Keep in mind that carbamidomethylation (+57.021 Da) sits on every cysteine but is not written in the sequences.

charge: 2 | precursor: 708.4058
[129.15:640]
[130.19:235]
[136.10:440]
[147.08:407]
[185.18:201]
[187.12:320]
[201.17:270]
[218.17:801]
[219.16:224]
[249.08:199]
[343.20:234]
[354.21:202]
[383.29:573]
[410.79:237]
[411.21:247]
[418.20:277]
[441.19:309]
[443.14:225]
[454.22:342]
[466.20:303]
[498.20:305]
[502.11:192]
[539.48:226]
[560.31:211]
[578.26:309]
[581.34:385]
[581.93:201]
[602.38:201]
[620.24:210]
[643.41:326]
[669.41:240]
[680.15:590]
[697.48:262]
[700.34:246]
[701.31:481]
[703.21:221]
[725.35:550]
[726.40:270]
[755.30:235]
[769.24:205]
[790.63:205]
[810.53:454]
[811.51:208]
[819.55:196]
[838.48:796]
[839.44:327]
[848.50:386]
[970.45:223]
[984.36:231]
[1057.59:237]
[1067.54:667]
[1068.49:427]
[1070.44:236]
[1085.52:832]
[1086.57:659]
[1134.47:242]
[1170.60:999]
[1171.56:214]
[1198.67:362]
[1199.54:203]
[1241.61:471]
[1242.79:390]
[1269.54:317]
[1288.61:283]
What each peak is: 147.08 y1 +K, 218.17 y2 +A, 418.20 y4 +SI, 578.26 y5 +C, 383.29 b3 +RLI, 581.34 b5 +PT, 725.35 b7 +GS, 838.48 b8 +I, 1085.52 b10 +CS, 1198.67 b11 +I, 1269.54 b12 +A, 201.17 y2-NH3, 560.31 y5-H2O, 1067.54 b10-H2O, 1057.59 a10, 129.15 a1 or y1-H2O, 700.34 precursor-NH3²⁺, 726.40 b7+i, 839.44 b8+i, 1068.49 b10-H2O+i, 1086.57 b10+i, 1199.54 b11+i
Peptide candidates:
#1 RLIPTGSICSIAK - confident, 99%
PTMs: only the fixed ones; Theoretical neutral mass: 1414.7966 Da; Matched intensity: 44%; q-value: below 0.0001; Organism: Trichodesmium erythraeum; Measured neutral mass: 1414.797 Da; Stretches of unproven order: R1-I3, P4-T5, G6-S7

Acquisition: The biological source of the sample is Trichodesmium erythraeum IMS101. Sample details: strain: IMS101. Proteins were digested with trypsin. The mass spectrometer was Orbitrap Fusion. MS2 resolution: low (0.5 m/z tolerance).